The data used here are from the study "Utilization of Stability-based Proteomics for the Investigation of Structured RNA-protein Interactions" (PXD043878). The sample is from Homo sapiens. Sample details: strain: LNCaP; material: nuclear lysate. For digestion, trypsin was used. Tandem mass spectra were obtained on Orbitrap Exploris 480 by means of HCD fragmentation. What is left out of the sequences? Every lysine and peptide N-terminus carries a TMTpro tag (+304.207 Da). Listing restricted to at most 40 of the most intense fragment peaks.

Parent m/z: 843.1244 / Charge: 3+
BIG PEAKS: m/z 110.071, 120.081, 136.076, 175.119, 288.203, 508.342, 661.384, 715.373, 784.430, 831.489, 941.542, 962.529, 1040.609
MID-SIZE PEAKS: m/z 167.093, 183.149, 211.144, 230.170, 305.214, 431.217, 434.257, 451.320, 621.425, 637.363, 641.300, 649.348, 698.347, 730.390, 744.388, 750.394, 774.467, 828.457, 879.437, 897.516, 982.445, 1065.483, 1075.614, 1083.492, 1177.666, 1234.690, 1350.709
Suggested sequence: ELGGLGMLSMGHVLIPQSDLR
Conf.: 0.99
PTMs: only the fixed ones
Chemical formula: C104[13C]7H188N28[15N]2O32S2
Calculated monoisotopic mass: 2526.3623 Da
Precursor error: -4.3 ppm
Explained intensity: 58%
Protein: Pre-mRNA-processing-splicing factor 8 (PRPF8, Q6P2Q9)
Organism: Homo sapiens
Measured neutral mass: 2526.351 Da
Explained peaks: imm H (110.071), y1 (175.119), int IP-28 (183.149), int IP (211.144), y2 (288.203), cleaved tag (305.214), b1 (434.257), b4 (661.384), y6-17 (698.347), y6 (715.373), b12^2+ (744.388), b5 (774.467), y7 (828.457), b6 (831.489), y8 (941.542), b7 (962.529), y9 (1040.609), b8 (1075.614), y10 (1177.666), y11 (1234.690), b11 (1350.709)